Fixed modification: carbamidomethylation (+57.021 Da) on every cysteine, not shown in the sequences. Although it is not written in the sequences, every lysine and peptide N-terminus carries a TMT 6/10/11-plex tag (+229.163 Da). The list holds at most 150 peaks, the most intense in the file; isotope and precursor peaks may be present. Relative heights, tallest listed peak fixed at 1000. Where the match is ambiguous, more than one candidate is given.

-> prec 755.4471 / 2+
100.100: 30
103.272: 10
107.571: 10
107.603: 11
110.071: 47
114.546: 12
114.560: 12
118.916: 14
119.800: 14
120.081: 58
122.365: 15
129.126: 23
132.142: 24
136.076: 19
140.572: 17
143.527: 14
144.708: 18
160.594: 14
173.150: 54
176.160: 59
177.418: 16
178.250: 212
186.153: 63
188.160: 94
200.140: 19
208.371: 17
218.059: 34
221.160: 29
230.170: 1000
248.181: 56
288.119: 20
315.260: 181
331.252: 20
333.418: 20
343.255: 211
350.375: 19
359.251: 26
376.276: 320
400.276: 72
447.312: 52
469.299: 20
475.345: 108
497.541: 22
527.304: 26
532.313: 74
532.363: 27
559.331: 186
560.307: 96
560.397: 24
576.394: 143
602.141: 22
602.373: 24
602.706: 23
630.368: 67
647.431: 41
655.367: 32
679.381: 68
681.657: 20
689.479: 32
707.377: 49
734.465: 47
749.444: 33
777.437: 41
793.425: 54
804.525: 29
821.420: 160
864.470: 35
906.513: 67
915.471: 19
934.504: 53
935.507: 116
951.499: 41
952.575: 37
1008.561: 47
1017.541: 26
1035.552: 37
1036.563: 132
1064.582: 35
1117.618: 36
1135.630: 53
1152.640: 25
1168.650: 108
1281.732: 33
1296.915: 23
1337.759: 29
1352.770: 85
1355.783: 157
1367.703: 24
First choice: LGCFNLTVK (near certain)
Modifications: only the fixed ones | Formula: C63[13C]8H118N14[15N]2O17S | Calculated monoisotopic mass: 1508.8791 Da | Mass error: +0.4 ppm | Share of listed intensity explained: 51% | Cleavages seen: 8 of 8 | Stretches of unproven order: none
Peak labels: imm(F) (120.081), reporter (129.126), whole tag (230.170), a1 (315.260), b1 (343.255), y1-NH3 (359.251), y1 (376.276), b2 (400.276), y2 (475.345), a3 (532.313), b3 (560.307), y3 (576.394), a4 (679.381), y4 (689.479), b4 (707.377), a5 (793.425), b5 (821.420), a6 (906.513), b6 (934.504), b7-H2O (1017.541), b7 (1035.552)

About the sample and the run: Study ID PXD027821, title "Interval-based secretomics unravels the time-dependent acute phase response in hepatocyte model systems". The sample was prepared from Homo sapiens. The sample: material: secretome (cell culture supernatant). enzyme=trypsin. Instrument | Q Exactive.